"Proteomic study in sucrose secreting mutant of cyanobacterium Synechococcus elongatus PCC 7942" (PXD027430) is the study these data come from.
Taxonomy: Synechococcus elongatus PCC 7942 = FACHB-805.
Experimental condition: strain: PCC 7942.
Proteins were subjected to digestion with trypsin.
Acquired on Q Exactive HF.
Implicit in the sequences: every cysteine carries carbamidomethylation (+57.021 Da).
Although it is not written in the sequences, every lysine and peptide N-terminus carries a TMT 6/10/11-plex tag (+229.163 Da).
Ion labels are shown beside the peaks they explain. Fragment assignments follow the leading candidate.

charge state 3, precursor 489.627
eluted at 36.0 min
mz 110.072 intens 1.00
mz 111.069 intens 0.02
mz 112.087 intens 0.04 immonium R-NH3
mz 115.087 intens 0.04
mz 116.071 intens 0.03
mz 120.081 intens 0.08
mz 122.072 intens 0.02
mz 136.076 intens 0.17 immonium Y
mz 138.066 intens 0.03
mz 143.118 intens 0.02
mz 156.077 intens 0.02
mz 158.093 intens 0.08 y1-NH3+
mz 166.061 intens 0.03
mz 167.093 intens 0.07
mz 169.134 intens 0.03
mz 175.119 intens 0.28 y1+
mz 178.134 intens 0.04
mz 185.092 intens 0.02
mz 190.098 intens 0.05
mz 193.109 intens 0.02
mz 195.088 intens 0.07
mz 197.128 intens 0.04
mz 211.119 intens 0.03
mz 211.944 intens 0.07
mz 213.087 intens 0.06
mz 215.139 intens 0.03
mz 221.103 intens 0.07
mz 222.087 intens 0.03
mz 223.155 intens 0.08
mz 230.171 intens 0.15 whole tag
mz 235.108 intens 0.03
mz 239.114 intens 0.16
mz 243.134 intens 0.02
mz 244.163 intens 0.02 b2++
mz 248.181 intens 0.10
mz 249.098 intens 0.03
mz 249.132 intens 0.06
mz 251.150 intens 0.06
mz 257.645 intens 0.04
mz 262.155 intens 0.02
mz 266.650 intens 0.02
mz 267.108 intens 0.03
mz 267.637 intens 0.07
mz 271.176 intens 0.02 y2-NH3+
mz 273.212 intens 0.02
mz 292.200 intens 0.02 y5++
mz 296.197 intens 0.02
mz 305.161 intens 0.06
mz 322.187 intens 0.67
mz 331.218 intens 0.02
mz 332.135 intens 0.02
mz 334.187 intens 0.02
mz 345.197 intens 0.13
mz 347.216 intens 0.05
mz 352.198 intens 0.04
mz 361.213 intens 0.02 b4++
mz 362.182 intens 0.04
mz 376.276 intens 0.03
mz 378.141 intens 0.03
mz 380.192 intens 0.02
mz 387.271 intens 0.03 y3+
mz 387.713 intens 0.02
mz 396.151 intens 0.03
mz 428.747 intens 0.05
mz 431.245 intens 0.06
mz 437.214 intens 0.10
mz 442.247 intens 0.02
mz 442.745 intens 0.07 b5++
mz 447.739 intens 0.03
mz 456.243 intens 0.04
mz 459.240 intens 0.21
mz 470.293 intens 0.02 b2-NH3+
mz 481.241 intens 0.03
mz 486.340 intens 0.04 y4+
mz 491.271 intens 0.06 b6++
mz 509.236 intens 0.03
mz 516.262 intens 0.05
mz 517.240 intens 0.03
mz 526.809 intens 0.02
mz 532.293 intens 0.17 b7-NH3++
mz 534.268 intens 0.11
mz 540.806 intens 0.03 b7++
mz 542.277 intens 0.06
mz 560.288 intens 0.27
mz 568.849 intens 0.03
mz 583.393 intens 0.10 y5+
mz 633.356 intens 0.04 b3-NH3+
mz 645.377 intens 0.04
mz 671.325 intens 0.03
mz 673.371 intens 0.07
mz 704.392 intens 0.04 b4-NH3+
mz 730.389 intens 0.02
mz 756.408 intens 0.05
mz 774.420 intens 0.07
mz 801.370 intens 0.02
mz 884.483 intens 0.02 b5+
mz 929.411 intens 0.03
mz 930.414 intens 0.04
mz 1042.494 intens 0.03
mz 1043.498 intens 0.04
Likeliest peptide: RTYAYPVVLR
Confidence in the match: high, 98%
PTMs: only the fixed ones; Molecular formula: C66[13C]4H112N17[15N]O16; Calculated monoisotopic mass: 1465.8608 Da; Intensity explained: 21%; Observed mass: 1465.859 Da; Residues the ladder does not order: R1-T2, Y3-A4, V8-L9
Probably co-isolated: DNTITHLEEHPDFR/4 at m/z 489.00, with y2+ 322.19, y3+ 437.21, b2+ 459.24, y4+ 534.27, b3+ 560.29, y5+ 671.33, b4+ 673.37, b5+ 774.42, y7+ 929.41, y8+ 1042.49